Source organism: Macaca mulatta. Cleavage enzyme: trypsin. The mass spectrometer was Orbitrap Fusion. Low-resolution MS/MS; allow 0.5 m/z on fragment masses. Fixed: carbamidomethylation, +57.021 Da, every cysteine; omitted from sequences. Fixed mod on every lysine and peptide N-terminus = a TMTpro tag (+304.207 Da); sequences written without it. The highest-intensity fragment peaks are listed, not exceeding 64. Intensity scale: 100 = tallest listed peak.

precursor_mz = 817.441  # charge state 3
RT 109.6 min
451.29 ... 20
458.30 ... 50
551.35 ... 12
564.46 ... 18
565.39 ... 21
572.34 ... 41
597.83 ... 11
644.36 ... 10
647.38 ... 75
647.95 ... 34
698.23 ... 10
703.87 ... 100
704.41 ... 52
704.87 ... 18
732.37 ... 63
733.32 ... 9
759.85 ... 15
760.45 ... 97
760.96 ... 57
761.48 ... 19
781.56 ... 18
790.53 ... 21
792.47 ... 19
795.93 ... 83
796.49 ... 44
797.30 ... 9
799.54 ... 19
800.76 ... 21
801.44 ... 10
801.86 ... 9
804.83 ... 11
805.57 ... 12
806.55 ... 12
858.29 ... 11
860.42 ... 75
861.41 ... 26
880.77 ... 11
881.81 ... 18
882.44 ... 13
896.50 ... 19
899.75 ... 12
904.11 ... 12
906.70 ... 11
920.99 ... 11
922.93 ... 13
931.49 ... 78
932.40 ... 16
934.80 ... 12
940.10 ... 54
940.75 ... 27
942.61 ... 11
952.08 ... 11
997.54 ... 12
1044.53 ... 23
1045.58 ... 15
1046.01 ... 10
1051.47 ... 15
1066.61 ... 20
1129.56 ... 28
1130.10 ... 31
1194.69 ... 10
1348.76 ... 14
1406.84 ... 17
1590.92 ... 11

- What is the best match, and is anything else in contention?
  {"DYEAIGIQVLLAQCNPSVR": 0.99}

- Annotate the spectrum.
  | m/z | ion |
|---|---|
| 458.30 | y4 |
| 565.39 | b2-H2O |
| 572.34 | y5 |
| 647.38 | b9^2 |
| 703.87 | b10^2 |
| 732.37 | y6 |
| 733.32 | y6 iso1 |
| 760.45 | b11^2 |
| 795.93 | b12^2 |
| 860.42 | y7 |
| 861.41 | y7 iso1 |
| 896.50 | b5 |
| 931.49 | y8 |
| 932.40 | y8 iso1 |
| 934.80 | y17^2 |
| 940.10 | b14^2 |
| 1044.53 | y9 |
| 1066.61 | b7 |
| 1194.69 | b8 |
| 1406.84 | b10 |
| 1590.92 | b12 |

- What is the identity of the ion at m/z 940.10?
  mz=940.10; ion=b14^2; description=the first 14 residues (DYEAIGIQVLLAQC), charge 2+

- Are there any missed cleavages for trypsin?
  Zero missed sites.